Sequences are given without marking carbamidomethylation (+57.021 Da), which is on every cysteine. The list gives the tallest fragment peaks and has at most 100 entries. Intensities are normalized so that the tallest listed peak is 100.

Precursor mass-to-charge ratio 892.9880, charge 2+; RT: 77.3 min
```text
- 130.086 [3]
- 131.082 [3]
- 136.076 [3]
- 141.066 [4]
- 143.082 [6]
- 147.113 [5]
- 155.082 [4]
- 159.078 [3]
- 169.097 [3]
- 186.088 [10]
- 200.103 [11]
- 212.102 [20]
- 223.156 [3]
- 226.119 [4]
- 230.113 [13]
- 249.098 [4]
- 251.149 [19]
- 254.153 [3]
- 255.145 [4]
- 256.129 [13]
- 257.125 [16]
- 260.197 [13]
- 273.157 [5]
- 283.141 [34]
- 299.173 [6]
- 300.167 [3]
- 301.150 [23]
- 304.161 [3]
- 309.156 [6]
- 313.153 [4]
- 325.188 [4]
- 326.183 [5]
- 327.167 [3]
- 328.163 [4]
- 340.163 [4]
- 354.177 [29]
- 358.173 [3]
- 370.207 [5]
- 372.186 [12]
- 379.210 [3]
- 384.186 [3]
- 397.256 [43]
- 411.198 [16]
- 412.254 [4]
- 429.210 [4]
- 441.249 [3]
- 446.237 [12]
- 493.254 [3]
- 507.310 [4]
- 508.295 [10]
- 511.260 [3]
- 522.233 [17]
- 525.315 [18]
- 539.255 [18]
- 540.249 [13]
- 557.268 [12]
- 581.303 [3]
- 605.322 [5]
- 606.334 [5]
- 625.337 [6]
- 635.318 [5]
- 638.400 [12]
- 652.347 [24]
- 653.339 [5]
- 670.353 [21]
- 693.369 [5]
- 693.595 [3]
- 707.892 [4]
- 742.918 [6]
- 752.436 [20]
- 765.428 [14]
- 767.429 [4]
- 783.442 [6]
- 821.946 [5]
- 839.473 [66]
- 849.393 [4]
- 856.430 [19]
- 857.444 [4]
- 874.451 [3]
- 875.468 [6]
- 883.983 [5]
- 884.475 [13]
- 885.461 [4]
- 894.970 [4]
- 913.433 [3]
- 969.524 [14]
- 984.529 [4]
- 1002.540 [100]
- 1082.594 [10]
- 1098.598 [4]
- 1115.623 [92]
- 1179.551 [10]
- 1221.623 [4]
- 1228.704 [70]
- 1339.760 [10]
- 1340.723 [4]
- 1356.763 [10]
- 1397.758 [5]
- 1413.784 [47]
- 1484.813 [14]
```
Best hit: AAGTAGQLLYSNLQHLK
ID confidence: near certain
Also possible: n/a
Monoisotopic mass: 1783.9581 Da
Bond coverage: 15 of 16
Protein match: ETS homologous factor (EHF, Q9NZC4)
Position in protein: 96-112
Stretches of unproven order: none
Assigned peaks: 147.113 y1; 260.197 y2; 397.256 y3; 525.315 y4; 638.400 y5; 752.436 y6; 839.473 y7; 1002.540 y8; 1115.623 y9; 1228.704 y10; 1356.763 y11; 1413.784 y12; 1484.813 y13; 742.918 y13++; 821.946 y15++; 143.082 b2; 200.103 b3; 301.150 b4; 372.186 b5; 429.210 b6; 557.268 b7; 670.353 b8; 783.442 b9; 130.086 y1-NH3; 984.529 y8-H2O; 493.254 y8-NH3++; 1098.598 y9-NH3; 283.141 b4-H2O; 354.177 b5-H2O; 411.198 b6-H2O; 539.255 b7-H2O; 652.347 b8-H2O; 765.428 b9-H2O; 273.157 a4; 883.983 parent-H2O++; 884.475 parent-NH3++; 131.082 int(GT-CO); 141.066 int(GT-H2O); 159.078 int(GT); 186.088 int(GQ); 212.102 int(AGT-H2O); 223.156 int(HL-CO); 230.113 int(AGT); 251.149 int(HL); 257.125 int(AGQ); 299.173 int(GQL); 358.173 int(TAGQ); 370.207 int(AGQL); 379.210 int(LQH); 412.254 int(GQLL); 136.076 immonium Y

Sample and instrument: Sample organism: Homo sapiens. The digesting enzyme was trypsin. For these spectra the fragmentation method was HCD.